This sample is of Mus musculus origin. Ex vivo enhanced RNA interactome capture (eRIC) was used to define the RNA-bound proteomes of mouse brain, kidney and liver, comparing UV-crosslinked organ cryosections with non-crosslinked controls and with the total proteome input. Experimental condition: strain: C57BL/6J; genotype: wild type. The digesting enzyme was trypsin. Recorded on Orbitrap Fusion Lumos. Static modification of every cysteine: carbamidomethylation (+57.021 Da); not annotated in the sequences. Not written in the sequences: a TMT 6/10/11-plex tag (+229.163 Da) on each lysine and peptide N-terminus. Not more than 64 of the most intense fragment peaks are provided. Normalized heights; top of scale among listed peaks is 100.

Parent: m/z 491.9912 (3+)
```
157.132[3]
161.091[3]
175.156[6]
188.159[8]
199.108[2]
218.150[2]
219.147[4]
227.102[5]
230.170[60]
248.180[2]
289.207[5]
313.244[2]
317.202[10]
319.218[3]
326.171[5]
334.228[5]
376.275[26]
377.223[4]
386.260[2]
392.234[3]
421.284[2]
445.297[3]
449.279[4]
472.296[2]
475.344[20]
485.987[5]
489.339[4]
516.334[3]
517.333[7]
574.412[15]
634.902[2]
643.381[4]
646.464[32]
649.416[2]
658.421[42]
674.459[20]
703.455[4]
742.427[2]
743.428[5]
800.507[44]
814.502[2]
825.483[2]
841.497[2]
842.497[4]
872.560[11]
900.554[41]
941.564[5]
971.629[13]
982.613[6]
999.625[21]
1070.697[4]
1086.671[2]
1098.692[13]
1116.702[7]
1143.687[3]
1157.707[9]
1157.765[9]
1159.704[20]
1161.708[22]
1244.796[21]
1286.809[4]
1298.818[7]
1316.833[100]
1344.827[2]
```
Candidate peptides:
1) SKEVPVK (40%)
2) SKEPVVK (25%)
These differ by one swap of neighbours.
Neutral mass: 1472.952 Da
Matched peaks, assuming the first: y1 376.275, y2 475.344, y5 800.507, y6 1157.765, b1 317.202, b2 674.459, b5 999.625, b6 1098.692, a1 289.207, a2 646.464, a5 971.629, a6 1070.697, prec-H2O^3+ 485.987, EVP internal 326.171, tag ion 230.170